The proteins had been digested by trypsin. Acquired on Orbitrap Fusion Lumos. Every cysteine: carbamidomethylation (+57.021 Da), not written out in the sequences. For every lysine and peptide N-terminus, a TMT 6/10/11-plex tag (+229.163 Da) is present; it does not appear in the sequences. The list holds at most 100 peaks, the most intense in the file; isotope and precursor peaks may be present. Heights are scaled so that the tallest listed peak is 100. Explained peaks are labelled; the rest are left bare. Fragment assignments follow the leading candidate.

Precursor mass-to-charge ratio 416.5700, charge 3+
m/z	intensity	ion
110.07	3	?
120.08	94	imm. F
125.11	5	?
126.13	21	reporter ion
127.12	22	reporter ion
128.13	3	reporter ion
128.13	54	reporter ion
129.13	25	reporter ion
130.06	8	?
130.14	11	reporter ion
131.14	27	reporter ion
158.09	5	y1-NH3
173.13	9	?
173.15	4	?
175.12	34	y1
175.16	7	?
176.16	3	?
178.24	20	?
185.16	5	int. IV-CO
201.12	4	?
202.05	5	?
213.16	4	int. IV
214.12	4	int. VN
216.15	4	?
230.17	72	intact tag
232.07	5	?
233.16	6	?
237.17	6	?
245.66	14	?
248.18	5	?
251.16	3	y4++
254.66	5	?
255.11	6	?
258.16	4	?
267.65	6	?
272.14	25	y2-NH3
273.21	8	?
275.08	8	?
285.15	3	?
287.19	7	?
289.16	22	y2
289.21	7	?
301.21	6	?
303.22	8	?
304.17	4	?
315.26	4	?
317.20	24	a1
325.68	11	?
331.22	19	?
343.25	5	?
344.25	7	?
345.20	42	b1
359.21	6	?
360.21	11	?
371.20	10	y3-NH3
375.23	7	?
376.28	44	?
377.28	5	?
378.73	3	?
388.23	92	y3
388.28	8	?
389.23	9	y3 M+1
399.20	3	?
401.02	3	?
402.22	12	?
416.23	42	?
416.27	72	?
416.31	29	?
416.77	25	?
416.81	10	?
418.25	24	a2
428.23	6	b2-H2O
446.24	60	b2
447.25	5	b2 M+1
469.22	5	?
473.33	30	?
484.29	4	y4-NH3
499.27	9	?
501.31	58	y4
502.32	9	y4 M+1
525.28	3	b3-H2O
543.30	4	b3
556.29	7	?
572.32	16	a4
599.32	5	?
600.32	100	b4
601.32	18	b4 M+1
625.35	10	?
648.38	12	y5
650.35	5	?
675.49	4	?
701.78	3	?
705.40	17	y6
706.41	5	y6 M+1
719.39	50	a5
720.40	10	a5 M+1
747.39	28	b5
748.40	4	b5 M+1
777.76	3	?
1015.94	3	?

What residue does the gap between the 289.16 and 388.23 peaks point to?
With a residue mass of 99.07, valine (V) matches the gap of 99.07.

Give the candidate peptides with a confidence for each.
DTPGFIVNR (confidence 0.99)

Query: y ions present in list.
y1, y2, y3, y4, y5 and y6.

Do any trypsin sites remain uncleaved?
Zero missed sites.

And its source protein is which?
3-hydroxyacyl-CoA dehydrogenase (HADH, A0ABI7YAW0), residues 219 to 227.